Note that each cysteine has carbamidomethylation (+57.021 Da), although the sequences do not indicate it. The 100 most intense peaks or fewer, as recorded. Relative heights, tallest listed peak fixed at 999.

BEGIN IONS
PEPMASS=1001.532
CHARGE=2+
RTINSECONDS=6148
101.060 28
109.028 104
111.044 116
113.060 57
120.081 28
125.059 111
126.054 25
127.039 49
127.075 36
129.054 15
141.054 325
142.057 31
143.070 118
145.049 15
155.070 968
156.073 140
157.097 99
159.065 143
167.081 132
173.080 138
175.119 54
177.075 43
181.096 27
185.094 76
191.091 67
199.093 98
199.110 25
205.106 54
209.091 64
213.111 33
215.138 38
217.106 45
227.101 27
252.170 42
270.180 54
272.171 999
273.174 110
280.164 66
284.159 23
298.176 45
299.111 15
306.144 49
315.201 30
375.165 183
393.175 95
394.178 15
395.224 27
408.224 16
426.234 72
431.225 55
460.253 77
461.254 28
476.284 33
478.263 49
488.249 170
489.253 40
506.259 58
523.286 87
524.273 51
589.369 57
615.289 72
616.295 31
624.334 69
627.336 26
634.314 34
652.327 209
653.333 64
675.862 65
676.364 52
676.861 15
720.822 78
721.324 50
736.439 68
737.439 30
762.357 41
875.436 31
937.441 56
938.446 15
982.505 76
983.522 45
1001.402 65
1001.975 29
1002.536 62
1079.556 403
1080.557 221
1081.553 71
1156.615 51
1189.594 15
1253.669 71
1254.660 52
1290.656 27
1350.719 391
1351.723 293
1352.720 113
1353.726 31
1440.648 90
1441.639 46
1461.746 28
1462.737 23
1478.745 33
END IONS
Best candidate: EPPSLQPPPALLFPMDPR, 99%
Explained intensity: 40%
Bond coverage: 10 of 17
Source protein: Stabilizer of axonemal microtubules 5 (SAXO5, Q8NA69)
Protein positions: 55-72
Taxon: Homo sapiens
Residues whose order the peaks leave open: E1-P2, P3-L5, P9-L11, P14-D16
Labelled peaks: {"175.119": "y1", "272.171": "y2", "615.289": "y5", "762.357": "y6", "875.436": "y7", "1156.615": "y10", "1253.669": "y11", "627.336": "y11(2+)", "1350.719": "y12", "675.862": "y12(2+)", "227.101": "b2", "524.273": "b5", "652.327": "b6", "1461.746": "y13-NH3", "209.091": "b2-H2O", "306.144": "b3-H2O", "393.175": "b4-H2O", "506.259": "b5-H2O", "634.314": "b6-H2O", "624.334": "a6", "280.164": "internal PSL-H2O", "298.176": "internal PSL", "426.234": "internal PSLQ", "476.284": "internal PPPAL", "489.253": "internal LFPM", "523.286": "internal PPSLQ", "589.369": "internal PPPALL", "120.081": "imm(F)", "273.174": "y2+i", "394.178": "b4-H2O+i", "616.295": "y5+i", "653.333": "b6+i", "676.364": "y12(2+)+i", "676.861": "y12(2+)+2i", "1351.723": "y12+i", "1352.720": "y12+2i", "1353.726": "y12+3i"}

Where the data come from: Sample species: Homo sapiens. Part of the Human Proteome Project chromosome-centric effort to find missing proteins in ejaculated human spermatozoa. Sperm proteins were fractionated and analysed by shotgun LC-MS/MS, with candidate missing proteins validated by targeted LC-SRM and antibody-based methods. Conditions of this sample: material: ejaculated spermatozoa. Digestion protease: trypsin. Fragmentation was carried out by HCD.